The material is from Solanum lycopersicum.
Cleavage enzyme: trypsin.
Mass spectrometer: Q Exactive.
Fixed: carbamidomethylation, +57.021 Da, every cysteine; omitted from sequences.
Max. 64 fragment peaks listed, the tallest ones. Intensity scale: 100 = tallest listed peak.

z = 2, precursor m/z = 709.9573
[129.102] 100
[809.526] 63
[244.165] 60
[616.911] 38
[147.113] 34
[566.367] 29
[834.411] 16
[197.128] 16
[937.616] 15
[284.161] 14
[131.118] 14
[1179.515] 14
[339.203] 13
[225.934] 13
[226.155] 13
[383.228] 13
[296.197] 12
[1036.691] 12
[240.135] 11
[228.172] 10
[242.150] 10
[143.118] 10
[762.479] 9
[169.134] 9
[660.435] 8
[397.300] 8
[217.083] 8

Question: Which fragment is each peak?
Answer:
y1 +K 147.113
y2 +P 244.165
y8 809.526
y9 +K 937.616
y10 +V 1036.691
y12 2+ +PV 616.911
y13 2+ +S 660.435
b3 +VSP 284.161
b4 +V 383.228
y1-H2O 129.102
y2-H2O 226.155
PV-CO internal 169.134
PV internal 197.128
VK internal 228.172
PAA internal 240.135
AAV internal 242.150
PVV internal 296.197
PAAV internal 339.203
PAAVVK internal 566.367

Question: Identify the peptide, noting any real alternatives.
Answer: {"VSPVVKPAAVVKPK": 0.99}

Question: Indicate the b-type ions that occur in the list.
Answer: b3 and b4.

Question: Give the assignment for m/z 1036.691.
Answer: The peak at m/z 1036.691 is the ion y10, which here means the last 10 residues (VKPAAVVKPK), charge 1+.

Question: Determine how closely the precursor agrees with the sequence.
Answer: The error is -1.4 ppm, given a calculated m/z of 709.9583.